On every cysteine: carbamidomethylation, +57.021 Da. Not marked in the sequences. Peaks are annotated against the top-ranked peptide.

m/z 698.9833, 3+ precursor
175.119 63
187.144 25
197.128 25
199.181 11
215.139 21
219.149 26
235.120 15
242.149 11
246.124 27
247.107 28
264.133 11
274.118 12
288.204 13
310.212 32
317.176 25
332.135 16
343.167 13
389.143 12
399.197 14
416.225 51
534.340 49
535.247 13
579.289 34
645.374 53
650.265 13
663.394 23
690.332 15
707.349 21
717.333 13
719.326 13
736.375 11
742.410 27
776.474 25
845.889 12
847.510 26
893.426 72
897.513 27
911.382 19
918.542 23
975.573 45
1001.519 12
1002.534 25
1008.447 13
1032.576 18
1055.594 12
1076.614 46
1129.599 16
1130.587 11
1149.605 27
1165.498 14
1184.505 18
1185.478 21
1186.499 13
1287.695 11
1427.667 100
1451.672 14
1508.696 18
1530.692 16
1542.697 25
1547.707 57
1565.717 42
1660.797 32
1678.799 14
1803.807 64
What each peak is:
175.119 → y1
416.225 → y4
579.289 → y5
707.349 → y6
893.426 → y7
1008.447 → y8
1542.697 → y13
1803.807 → y15
399.197 → y4-NH3
274.118 → b2-H2O
389.143 → b3-NH3
1184.505 → b10-H2O
1185.478 → b10-NH3
264.133 → a2
What it could be:
1) QYNFDGLNLDWQYPGSR and a sodium ion in place of a proton (+21.982 Da), position not fixed by the fragments (prob. 0.90)
Precursor neutral mass: 2093.928 Da

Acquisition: The sample analysed here came from Mus musculus. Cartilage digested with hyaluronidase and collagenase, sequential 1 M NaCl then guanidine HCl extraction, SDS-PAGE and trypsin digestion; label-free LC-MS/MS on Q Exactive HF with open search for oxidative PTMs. Sample conditions: strain: C57BL/6; material: knee joint cartilage; health: osteoarthritis (anterior cruciate ligament transection). Peptides were produced with trypsin as the protease. The measurements were made on Q Exactive HF.